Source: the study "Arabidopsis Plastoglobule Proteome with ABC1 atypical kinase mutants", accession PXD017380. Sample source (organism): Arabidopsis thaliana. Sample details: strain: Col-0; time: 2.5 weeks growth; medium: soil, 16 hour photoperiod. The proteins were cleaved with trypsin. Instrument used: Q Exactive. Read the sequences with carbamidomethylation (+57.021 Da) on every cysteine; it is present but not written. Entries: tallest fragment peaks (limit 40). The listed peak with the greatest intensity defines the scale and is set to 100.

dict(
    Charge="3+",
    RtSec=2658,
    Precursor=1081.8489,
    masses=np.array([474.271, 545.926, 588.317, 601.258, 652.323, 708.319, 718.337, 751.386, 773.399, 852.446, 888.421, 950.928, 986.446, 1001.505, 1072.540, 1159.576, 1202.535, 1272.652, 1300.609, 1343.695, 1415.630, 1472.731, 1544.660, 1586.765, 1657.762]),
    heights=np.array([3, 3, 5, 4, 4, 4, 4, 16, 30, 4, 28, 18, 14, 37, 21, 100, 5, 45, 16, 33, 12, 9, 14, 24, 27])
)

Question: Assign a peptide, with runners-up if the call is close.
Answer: SRGFGFVTM(+15.99)SDVDELNEAISALDGQNLEGR (0.99)

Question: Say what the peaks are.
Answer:
- 1159.576: y_11
- 1272.652: y_12
- 1001.505: y_9
- 1343.695: y_13
- 773.399: y_7
- 888.421: y_8
- 1657.762: b_15
- 1586.765: y_15
- 1072.540: y_10
- 950.928: b_17++
- 751.386: b_7
- 1300.609: b_12
- 986.446: b_18++
- 1544.660: b_14
- 1415.630: b_13
- 1472.731: y_14
- 588.317: y_5
- 852.446: b_8
- 708.319: b_13++
- 652.323: b_6
- 474.271: y_4

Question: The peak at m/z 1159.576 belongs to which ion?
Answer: At m/z 1159.576: y_11, corresponding to the last 11 residues (SALDGQNLEGR), charge 1+.